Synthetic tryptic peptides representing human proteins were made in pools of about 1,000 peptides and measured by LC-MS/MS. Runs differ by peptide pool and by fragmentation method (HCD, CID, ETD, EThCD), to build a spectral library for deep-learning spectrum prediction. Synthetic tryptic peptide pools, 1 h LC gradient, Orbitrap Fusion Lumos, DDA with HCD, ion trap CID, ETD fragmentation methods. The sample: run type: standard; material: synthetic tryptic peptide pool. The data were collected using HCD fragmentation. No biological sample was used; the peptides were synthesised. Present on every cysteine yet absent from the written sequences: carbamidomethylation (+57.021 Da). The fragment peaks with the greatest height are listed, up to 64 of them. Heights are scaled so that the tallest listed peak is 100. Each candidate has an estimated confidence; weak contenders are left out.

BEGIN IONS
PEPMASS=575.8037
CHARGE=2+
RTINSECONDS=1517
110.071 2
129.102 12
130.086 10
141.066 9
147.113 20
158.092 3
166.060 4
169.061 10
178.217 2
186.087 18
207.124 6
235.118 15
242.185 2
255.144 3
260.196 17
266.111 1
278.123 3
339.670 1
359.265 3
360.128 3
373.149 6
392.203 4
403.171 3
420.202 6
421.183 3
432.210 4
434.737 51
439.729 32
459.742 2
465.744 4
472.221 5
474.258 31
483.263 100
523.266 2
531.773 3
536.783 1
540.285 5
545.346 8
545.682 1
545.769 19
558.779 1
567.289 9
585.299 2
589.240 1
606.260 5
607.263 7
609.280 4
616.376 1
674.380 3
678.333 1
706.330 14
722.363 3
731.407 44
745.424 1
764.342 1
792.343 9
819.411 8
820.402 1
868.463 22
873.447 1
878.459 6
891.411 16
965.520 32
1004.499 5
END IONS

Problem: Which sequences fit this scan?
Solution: ANPHGEWVLK
Assignment confidence: 0.99

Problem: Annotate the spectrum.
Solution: 483.263 [y8 2+], 434.737 [y7 2+], 731.407 [y6], 965.520 [y8], 474.258 [y8-H2O 2+], 868.463 [y7], 147.113 [y1], 186.087 [b2], 260.196 [y2], 891.411 [b8], 235.118 [internal PH], 706.330 [internal PHGEWV], 129.102 [y1-H2O], 169.061 [b2-NH3], 130.086 [y1-NH3], 792.343 [b7], 567.289 [precursor-NH3 2+], 545.346 [y4], 607.263 [internal PHGEW], 207.124 [internal PH-CO], 420.202 [b4], 373.149 [internal GEW], 1004.499 [b9], 606.260 [b6], 540.285 [y9 2+], 472.221 [internal GEWV], 392.203 [a4], 531.773 [y9-NH3 2+], 158.092 [a2], 255.144 [a3], 359.265 [y3], 421.183 [internal PHGE], 403.171 [b4-NH3], 674.380 [y5], 242.185 [y2-H2O], 110.071 [imm(H)], 266.111 [b3-NH3], 589.240 [b6-NH3], 764.342 [a7]

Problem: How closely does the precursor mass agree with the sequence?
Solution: theoretical_mz=575.8038; error=-0.2 ppm.

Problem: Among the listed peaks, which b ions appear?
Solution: b2, b4, b6, b7, b8 and b9.

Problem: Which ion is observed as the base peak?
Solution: mz=483.263; ion=y8 2+; description=the last 8 residues (PHGEWVLK), charge 2+

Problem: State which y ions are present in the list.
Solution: y1, y2, y3, y4, y5, y6, y7, y8 and y9.